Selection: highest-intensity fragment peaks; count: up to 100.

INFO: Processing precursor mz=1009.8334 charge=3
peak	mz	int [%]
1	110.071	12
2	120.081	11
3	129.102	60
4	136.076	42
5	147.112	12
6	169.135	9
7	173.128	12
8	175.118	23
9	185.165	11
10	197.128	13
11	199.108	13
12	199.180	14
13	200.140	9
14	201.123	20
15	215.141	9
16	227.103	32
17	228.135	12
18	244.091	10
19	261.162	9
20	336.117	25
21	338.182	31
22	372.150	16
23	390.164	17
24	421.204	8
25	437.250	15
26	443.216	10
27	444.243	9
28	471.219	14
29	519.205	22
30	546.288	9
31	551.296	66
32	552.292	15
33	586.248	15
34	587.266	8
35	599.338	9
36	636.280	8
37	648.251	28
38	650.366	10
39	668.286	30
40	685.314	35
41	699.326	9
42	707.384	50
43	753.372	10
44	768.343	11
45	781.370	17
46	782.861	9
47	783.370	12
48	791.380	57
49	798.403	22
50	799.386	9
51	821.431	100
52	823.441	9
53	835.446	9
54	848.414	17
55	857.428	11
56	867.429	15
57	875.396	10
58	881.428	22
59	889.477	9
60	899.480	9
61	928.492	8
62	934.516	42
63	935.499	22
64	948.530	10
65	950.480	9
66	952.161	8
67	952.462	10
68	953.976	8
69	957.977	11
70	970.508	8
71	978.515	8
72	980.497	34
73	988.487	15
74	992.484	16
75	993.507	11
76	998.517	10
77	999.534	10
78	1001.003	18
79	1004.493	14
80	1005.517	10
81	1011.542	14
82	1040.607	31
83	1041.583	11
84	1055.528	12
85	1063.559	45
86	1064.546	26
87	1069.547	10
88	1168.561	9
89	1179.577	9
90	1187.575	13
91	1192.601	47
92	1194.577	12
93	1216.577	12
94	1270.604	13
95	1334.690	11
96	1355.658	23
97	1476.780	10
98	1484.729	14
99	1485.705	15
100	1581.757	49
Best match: AGNEVDVITVGYDLPEYEEINGVNVYR
Confidence in the match: very high
Mods: none
Formula: C134H203N33O47
Monoisotopic mass: 3026.4509 Da
Error: +9.1 ppm
Source protein: Glycosyl transferase, group 1 (MMP1293, Q6LXQ6)
Location: 32-58
Species: Methanococcus maripaludis
Order not fixed by the main ion series: A1-E4, T9-V10, Y12-L14
Peaks accounted for:
m/z 175.118: y1
m/z 338.182: y2
m/z 437.250: y3
m/z 551.296: y4
m/z 650.366: y5
m/z 707.384: y6
m/z 821.431: y7
m/z 934.516: y8
m/z 1063.559: y9
m/z 1192.601: y10
m/z 1355.658: y11
m/z 1484.729: y12
m/z 1581.757: y13
m/z 791.380: y13++
m/z 372.150: b4
m/z 471.219: b5
m/z 586.248: b6
m/z 685.314: b7
m/z 798.403: b8
m/z 998.517: b10
m/z 1055.528: b11
m/z 782.861: y13-NH3++
m/z 1270.604: y22-NH3++
m/z 668.286: b7-NH3
m/z 781.370: b8-NH3
m/z 881.428: b9-H2O
m/z 980.497: b10-H2O
m/z 173.128: int. TV-CO
m/z 197.128: int. IT-H2O
m/z 199.108: int. PE-CO
m/z 200.140: int. IN-CO
m/z 201.123: int. TV
m/z 215.141: int. IT
m/z 227.103: int. PE
m/z 228.135: int. IN
m/z 336.117: int. GYD
m/z 390.164: int. PEY
m/z 443.216: int. EVDV
m/z 519.205: int. PEYE
m/z 648.251: int. PEYEE
m/z 136.076: immonium Y
m/z 783.370: y13-NH3++ M+1

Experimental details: Organisms in this study: Nitratidesulfovibrio vulgaris str. Hildenborough and Methanococcus maripaludis S2. Recorded for this sample: treatment: monoculture; material: whole cells; medium: CCMA medium, anaerobic, 37 °C; time: stationary phase. Cleaved with trypsin. Recorded with HCD fragmentation (instrument: Orbitrap Exploris 480).